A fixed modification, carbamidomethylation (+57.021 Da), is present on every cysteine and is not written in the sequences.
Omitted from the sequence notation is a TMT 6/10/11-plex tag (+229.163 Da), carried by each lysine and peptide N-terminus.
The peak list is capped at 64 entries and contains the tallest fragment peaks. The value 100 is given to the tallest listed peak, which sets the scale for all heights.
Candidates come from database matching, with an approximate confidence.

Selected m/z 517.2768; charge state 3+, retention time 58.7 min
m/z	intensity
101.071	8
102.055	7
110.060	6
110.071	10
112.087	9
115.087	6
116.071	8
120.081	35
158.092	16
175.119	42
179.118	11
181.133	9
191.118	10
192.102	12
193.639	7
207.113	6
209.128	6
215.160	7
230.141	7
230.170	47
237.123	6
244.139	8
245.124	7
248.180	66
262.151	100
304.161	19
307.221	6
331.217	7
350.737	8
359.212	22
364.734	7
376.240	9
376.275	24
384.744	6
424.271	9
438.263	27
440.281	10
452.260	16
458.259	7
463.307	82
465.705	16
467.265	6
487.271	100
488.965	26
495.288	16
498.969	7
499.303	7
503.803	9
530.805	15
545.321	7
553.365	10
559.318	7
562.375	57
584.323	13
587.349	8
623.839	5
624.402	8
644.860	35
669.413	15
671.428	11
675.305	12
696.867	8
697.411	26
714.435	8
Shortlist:
1) RALASFNQEER - fairly confident, 90%
Mods: only the fixed ones; Elemental formula: C63[13C]4H109N20[15N]O21; Theoretical neutral mass: 1548.8211 Da; Error: -8.1 ppm; Share of listed intensity explained: 26%; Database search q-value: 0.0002; Order not shown by the fragments: A2-S5
Fragment assignments: 230.170 whole tag, 175.119 y1, 120.081 Imm-F, 438.263 b6++, 304.161 y2, 495.288 b7++, 158.092 y1-NH3, 675.305 y5, 553.365 b3-NH3, 440.281 b2-NH3, 112.087 Imm-R-NH3, 624.402 b4-NH3, 101.071 Imm-Q, 102.055 Imm-E, 193.639 b1++, 559.318 b8++, 364.734 b5++, 623.839 b9++

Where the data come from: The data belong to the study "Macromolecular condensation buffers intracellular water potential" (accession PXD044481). Taxon: Mus musculus. Sample details: material: primary lung fibroblasts; tmt channels: control, hypoosmotic, hyperosmotic, low temperature, high temperature (duplicates) mixed in one run. The digestion used trypsin. Acquisition: HCD on Q Exactive.